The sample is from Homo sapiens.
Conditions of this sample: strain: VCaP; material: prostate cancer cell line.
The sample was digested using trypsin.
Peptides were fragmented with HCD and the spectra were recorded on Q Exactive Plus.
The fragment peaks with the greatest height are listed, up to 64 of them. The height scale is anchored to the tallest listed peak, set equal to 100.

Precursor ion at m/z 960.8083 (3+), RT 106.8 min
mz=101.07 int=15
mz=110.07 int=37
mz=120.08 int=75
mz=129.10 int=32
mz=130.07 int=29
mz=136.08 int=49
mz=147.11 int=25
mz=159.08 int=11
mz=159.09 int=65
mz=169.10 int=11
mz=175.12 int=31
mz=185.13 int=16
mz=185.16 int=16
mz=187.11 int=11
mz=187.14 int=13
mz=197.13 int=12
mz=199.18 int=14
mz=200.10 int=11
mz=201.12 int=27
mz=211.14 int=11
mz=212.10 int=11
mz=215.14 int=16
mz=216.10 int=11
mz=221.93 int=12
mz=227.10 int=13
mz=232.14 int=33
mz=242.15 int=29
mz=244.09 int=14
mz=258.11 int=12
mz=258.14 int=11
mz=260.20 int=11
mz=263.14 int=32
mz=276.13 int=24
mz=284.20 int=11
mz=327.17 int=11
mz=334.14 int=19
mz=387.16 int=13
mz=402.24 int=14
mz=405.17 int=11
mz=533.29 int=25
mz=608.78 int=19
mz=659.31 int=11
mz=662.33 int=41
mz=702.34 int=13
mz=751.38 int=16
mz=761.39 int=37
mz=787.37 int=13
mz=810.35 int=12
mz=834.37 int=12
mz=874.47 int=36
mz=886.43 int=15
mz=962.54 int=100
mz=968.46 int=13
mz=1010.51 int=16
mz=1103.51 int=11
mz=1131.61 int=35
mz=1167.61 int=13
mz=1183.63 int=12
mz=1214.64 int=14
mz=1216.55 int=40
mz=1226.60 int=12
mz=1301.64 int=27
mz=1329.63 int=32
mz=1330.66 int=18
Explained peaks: 159.09 is immonium W, 136.08 is immonium Y, 662.33 is y6, 1216.55 is b11, 110.07 is immonium H, 761.39 is y7, 874.47 is y8, 1131.61 is y11, 232.14 is y2, 1329.63 is b12, 175.12 is y1, 242.15 is b2, 1301.64 is a12, 533.29 is y5, 608.78 is b11 2+, 886.43 is b8, 101.07 is immonium Q, 402.24 is y4, 1214.64 is y12-CH4SO, 787.37 is b7, 258.14 is GLS internal
Possible identities:
- LQGTHYSVQSDIWSM(+15.99)GLSLVEMAVGR - 99%
PTMs: oxidation on M15
Calculated mass: 2879.3946 Da
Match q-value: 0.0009
From protein: Dual specificity mitogen-activated protein kinase kinase 1 (MAP2K1, Q02750)
Residues: 235-260
Order not shown by the fragments: L1-Q2, G3-S7, Q9-D11, W13-M15, G16-S18, A23-V24